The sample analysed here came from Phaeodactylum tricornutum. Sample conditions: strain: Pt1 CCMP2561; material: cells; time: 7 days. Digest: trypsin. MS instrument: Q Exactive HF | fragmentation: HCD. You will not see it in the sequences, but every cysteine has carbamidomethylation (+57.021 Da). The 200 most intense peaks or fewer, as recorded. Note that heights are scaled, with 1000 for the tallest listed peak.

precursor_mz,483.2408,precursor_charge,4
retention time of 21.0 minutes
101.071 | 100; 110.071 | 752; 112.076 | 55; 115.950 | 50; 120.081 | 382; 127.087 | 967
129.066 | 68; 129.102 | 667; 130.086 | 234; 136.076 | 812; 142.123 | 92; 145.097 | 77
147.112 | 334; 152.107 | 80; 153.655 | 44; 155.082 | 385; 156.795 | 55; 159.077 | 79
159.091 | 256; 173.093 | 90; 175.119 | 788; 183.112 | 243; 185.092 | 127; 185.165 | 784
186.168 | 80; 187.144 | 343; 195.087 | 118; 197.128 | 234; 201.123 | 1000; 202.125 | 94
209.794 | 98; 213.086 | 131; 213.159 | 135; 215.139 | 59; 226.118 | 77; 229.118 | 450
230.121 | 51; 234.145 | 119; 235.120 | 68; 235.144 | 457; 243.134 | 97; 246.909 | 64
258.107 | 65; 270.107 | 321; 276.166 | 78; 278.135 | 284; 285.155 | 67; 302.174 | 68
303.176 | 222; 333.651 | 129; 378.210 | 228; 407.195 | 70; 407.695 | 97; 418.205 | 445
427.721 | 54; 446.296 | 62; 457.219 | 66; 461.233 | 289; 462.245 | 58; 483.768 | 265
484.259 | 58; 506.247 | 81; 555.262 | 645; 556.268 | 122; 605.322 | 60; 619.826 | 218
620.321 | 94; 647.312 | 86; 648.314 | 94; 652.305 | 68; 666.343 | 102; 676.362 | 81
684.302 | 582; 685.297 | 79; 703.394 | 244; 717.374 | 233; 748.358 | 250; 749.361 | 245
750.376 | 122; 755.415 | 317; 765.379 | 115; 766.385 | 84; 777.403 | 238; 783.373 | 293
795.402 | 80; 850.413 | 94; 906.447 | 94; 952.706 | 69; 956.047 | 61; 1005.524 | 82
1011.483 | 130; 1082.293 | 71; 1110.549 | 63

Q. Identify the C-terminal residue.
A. Residue: arginine (R).

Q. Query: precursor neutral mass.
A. By the relation M = (m/z − 1.00728) × 4, M is 1928.934 Da.

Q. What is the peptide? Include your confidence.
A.
  GPDLDGHKVDIVEHNER: 99%

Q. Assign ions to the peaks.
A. 110.071 H immonium | 127.087 a2 | 155.082 b2 | 175.119 y1 | 270.107 b3 | 278.135 y4++ | 333.651 y5-H2O++ | 418.205 y3 | 506.247 y8++ | 555.262 y4 | 556.268 y4 isotope | 619.826 y10++ | 684.302 y5 | 748.358 b14-NH3++ | 765.379 y13-H2O++ | 783.373 y6 | 1011.483 y8 | 1110.549 y9

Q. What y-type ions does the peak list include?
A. y1, y3, y4, y5, y6, y8, y9 and y10.